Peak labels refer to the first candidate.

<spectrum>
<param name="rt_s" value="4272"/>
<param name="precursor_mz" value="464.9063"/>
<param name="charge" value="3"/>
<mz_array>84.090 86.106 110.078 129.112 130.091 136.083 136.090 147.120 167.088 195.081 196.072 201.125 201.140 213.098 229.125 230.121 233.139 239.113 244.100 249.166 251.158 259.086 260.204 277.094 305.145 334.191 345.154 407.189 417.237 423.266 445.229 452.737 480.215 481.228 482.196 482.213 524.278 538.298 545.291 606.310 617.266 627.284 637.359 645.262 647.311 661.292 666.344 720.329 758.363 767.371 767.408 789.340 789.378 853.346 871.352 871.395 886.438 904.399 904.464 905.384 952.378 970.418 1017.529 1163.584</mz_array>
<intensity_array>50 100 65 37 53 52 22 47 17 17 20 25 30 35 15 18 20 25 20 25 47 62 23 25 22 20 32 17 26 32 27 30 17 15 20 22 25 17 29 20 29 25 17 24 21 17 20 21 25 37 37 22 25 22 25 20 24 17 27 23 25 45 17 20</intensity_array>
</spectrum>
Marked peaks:
423.266,y(3)+
538.298,y(4)+
666.344,y(5)+
767.408,y(6)+
904.464,y(7)+
452.737,y(7)++
1017.529,y(8)+
647.311,y(10)++
970.418,b(8)+
886.438,y(7)-H2O+
201.125,a(2)+
Peptide: VEM[Oxidation]IHTQDYIK 99%
Modifications: oxidation on M3; Elemental formula: C61H97N15O20S; Error: +15.5 ppm; Backbone bonds with an ion: 7 of 10; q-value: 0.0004; Protein: Phosphate acyltransferase (plsX, O24993); Order not shown by the fragments: E2-M3, Y9-K11

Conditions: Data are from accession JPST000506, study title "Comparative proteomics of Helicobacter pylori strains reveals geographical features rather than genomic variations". Protease used: trypsin.